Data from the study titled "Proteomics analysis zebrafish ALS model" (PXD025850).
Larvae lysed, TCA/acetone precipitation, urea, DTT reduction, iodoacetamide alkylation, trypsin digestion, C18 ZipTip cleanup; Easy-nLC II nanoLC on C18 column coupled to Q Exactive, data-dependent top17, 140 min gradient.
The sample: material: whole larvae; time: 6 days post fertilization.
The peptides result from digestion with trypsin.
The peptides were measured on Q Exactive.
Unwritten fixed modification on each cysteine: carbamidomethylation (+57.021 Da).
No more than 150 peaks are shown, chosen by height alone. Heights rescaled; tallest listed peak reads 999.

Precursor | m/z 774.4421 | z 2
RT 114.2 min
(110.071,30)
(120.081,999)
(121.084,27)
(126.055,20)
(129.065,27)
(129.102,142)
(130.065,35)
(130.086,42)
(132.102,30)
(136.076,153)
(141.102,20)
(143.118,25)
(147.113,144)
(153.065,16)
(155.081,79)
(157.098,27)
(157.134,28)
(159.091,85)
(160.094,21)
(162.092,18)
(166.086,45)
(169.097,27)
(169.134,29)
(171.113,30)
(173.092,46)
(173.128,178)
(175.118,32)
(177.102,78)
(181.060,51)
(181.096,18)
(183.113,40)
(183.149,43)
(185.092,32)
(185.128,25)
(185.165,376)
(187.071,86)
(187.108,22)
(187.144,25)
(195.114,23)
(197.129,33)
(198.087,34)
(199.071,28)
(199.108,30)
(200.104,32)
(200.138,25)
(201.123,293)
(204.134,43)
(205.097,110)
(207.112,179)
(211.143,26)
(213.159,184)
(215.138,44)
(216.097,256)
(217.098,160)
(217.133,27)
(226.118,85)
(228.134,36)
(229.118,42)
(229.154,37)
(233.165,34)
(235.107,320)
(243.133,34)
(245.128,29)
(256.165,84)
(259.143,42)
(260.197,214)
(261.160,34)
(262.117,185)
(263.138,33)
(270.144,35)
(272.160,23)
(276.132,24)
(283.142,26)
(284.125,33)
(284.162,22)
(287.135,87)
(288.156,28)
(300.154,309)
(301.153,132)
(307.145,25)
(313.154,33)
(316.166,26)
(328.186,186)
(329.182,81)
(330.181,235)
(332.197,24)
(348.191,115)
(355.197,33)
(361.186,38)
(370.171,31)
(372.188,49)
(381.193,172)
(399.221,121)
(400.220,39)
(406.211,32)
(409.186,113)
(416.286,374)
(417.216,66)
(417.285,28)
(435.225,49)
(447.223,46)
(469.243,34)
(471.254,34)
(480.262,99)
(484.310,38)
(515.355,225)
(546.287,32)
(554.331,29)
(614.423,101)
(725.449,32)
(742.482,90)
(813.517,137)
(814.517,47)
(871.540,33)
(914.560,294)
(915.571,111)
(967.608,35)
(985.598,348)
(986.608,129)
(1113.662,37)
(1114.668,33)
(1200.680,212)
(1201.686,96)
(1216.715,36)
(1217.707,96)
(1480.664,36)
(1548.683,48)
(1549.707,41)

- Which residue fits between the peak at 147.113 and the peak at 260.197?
  The gap comes to 113.084. The residue that fits is leucine or isoleucine (L/I), residue mass 113.084.

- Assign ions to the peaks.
  imm. F (120.081) | imm. F+i (121.084) | y1-H2O (129.102) | y1-NH3 (130.086) | y1 (147.113) | internal-AT-H2O (155.081) | internal-VG (157.098) | internal-AT (173.092) | internal-SI-CO (173.128) | internal-SI-H2O (183.113) | internal-VL-CO (185.165) | internal-SQ-H2O (198.087) | internal-QA (200.104) | internal-QV-CO (200.138) | internal-SI (201.123) | a2 (207.112) | internal-VL (213.159) | internal-SQ (216.097) | internal-QV (228.134) | b2 (235.107) | internal-VVG (256.165) | y2 (260.197) | internal-SIS-H2O (270.144) | internal-SQA (287.135) | internal-SIS (288.156) | internal-ISQ (329.182) | b3-H2O (330.181) | b3 (348.191) | internal-QATA (372.188) | internal-ISQA (400.220) | y4 (416.286) | b4-H2O (417.216) | y4+i (417.285) | b4 (435.225) | y5 (515.355) | y6 (614.423) | y7-NH3 (725.449) | y7 (742.482) | y8 (813.517) | y8+i (814.517) | y9 (914.560) | y9+i (915.571) | y10 (985.598) | y10+i (986.608) | y11 (1113.662) | y11+i (1114.668)

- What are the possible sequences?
  1. FSISQATAQVVGVLK (0.99)

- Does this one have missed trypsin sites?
  None.

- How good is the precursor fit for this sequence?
  The deviation from the calculated m/z of 774.4432 is -1.4 ppm.